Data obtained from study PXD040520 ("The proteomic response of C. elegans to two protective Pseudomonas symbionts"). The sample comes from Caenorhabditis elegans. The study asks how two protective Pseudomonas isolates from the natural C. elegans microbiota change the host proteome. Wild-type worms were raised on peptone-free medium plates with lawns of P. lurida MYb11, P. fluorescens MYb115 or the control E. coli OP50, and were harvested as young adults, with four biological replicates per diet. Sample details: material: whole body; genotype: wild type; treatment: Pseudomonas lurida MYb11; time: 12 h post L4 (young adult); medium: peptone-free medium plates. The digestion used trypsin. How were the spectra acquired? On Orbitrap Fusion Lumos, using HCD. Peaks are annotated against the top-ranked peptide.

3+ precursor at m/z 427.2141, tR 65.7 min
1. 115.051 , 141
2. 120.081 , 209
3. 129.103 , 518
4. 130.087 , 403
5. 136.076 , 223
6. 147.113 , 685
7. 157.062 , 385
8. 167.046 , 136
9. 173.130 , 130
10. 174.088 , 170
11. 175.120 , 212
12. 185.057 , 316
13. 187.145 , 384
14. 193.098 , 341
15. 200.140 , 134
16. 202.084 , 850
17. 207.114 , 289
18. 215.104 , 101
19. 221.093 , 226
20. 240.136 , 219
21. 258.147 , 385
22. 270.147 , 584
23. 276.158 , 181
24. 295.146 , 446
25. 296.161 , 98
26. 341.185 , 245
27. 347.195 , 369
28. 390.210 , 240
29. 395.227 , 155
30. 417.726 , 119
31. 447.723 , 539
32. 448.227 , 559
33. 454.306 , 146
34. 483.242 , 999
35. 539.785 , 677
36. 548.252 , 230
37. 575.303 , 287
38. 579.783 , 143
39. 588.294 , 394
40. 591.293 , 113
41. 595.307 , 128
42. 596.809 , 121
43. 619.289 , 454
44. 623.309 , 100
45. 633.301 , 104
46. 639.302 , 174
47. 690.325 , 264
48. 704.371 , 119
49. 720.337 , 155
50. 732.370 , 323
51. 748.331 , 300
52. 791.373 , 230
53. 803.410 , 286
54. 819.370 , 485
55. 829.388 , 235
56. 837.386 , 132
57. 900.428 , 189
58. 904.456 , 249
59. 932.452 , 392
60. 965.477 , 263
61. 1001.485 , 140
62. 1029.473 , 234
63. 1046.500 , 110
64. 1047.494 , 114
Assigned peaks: 147.11 [y1], 276.16 [y2], 347.20 [y3], 623.31 [y5], 390.21 [y6++], 447.72 [y7++], 965.48 [y8], 483.24 [y8++], 539.79 [y9++], 596.81 [y10++], 202.08 [b2], 129.10 [y1-H2O], 130.09 [y1-NH3], 258.15 [y2-H2O], 588.29 [y10-NH3++], 185.06 [b2-NH3], 174.09 [a2], 548.25 [internal DRFE], 120.08 [imm(F)], 448.23 [y7++ isotope]
Potential peptides: {"SNLADRFEAEK": 0.99}
Mods: none; Precursor error: +0.0 ppm; Matched intensity: 45%; Cleavages seen: 9 of 10; Measured neutral mass: 1278.620 Da; Stretches of unproven order: F7-E8